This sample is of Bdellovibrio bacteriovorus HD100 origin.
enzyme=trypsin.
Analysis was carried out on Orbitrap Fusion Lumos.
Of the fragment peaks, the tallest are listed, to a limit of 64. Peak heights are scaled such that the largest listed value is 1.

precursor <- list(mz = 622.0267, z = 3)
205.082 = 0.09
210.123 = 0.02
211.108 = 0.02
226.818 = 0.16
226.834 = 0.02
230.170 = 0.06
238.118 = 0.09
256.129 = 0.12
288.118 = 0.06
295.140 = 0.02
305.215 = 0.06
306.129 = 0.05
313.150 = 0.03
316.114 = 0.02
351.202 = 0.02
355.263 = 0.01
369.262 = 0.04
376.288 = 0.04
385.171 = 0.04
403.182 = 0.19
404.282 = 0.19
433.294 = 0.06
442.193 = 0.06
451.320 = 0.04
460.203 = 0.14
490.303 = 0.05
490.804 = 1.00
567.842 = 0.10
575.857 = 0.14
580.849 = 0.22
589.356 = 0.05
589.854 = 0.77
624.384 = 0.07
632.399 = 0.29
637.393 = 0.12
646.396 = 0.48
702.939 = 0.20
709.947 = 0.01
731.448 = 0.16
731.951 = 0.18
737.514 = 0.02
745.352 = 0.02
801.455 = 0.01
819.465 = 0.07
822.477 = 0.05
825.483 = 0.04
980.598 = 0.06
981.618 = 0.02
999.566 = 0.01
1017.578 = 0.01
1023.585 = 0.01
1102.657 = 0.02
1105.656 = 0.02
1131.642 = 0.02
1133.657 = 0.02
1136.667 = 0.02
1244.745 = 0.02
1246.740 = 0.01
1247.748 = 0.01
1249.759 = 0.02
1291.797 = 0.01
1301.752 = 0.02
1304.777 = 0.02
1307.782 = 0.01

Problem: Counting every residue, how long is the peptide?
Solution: It has 12 residues.

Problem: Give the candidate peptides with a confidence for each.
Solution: [+304.2071]-K[+304.2071]QDPTILGPTGE [99%]

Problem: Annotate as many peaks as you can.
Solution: 490.804 b3++; 589.854 b5++; 646.396 b6++; 580.849 b5-H2O++; 702.939 b7++; 403.182 y4; 731.951 b8++ isotope; 731.448 b8++; 460.203 y5; 637.393 b6-H2O++; 256.129 int GPT; 205.082 y2; 238.118 int GPT-H2O; 442.193 y5-H2O; 288.118 y3-H2O; 433.294 b2++; 980.598 b3; 305.215 cleaved tag; 306.129 y3; 385.171 y4-H2O; 369.262 b1++; 313.150 int GPTG; 737.514 b1

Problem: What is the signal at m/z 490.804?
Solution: m/z 490.804 corresponds to b3++, i.e. the first 3 residues (KQD), charge 2+.

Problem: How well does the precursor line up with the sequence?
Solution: Calculated m/z 622.0272 implies an error of -0.9 ppm.